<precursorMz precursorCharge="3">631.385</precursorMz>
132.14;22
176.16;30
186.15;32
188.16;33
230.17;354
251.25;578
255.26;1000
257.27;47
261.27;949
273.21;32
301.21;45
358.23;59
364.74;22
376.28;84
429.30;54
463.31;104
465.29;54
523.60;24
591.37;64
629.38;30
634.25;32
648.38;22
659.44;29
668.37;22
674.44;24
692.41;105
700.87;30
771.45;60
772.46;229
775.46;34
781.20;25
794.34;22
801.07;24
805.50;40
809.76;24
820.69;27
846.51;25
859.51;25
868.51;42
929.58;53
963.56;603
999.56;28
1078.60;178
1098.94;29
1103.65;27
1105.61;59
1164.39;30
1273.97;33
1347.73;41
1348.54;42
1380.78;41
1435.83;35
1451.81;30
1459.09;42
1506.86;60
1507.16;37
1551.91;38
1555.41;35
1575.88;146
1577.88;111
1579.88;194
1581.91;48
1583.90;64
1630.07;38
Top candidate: [+229.1629]-AGVK[+229.1629]N[+0.9840]GTLTQSK[+229.1629]
Match probability: 99%
PTMs: a TMT 6/10/11-plex tag on the N-terminus, a TMT 6/10/11-plex tag on K4, deamidation on N5 and a TMT 6/10/11-plex tag on K12
Chemical formula: C74[13C]12H149N18[15N]3O25
Calculated monoisotopic mass: 1891.1347 Da
Share of listed intensity explained: 29%
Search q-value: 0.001
Protein: Histone H1/5 (MGAL_10B007301, A0A8B6ETA9)
Taxon: Mytilus galloprovincialis
Observed mass: 1891.133 Da
Residues the ladder does not order: V3-K4, G6-T7
Fragment assignments:
y7+: 963.56
whole tag: 230.17
y8+: 1078.60
y4+: 692.41
y2+: 463.31
y1+: 376.28
y3+: 591.37
b2+: 358.23
b5++: 465.29
a3+: 429.30
b5+: 929.58
b1+: 301.21
y5+: 805.50
a1+: 273.21
int. GVK[+229.1629]N[+0.9840]: 629.38

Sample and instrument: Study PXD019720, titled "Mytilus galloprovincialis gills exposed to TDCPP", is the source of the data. Species of origin: Mytilus galloprovincialis. Gill proteins extracted in urea/thiourea/CHAPS, pooled (4 gills), acetone-precipitated, reduced, alkylated, trypsin-digested, TMT6plex-labelled, high-pH reversed-phase fractionated (8 fractions); nanoLC-MS/MS on an LTQ Orbitrap Elite. Proteins were proteolysed with trypsin. Instrument used: LTQ Orbitrap Elite.